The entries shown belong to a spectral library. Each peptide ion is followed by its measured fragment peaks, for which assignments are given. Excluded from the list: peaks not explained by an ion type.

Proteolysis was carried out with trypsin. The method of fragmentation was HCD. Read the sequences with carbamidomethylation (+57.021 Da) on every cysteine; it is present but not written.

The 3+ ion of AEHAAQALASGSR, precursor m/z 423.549
157.134 | 0.06 (internal-AL-CO)
158.092 | 0.07 (y(1)-NH3)
175.119 | 0.21 (y(1))
185.128 | 0.02 (internal-AL)
209.102 | 0.05 (internal-HA)
245.124 | 0.04 (y(2)-NH3)
267.107 | 0.03 (internal-EH)
296.130 | 0.03 (b(6)-NH3++)
302.146 | 0.05 (y(3)-NH3)
304.643 | 0.04 (b(6)++)
319.172 | 0.14 (y(3))
320.134 | 0.05 (b(3)-H2O)
338.146 | 0.14 (b(3))
340.161 | 0.05 (b(7)++)
388.194 | 0.03 (y(4)-H2O)
389.174 | 0.06 (y(4)-NH3)
406.204 | 0.57 (y(4))
409.181 | 0.16 (b(4))
459.231 | 0.12 (y(5)-H2O)
477.241 | 1.00 (y(5))
480.218 | 0.18 (b(5))
590.328 | 0.15 (y(6))
591.247 | 0.07 (b(6)-NH3)
608.277 | 0.29 (b(6))
651.317 | 0.07 (a(7))
661.362 | 0.05 (y(7))
662.293 | 0.05 (b(7)-NH3)
679.315 | 0.49 (b(7))
792.401 | 0.03 (b(8))
Chance of being right: 0.99